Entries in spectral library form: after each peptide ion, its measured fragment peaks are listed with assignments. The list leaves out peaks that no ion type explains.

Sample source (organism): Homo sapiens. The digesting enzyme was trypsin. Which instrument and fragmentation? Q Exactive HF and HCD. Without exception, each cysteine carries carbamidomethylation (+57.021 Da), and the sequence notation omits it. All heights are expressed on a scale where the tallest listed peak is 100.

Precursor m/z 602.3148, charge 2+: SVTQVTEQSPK
129.102 26 y_1-H2O
159.113 100 a_2
187.107 53 b_2
230.112 75 internal TQ
244.165 17 y_2
329.183 18 internal VTQ
331.197 18 y_3
449.736 15 y_8-H2O++
588.298 20 y_5
689.347 90 y_6
788.415 93 y_7
916.468 15 y_8
1017.523 52 y_9
Assignment confidence: confident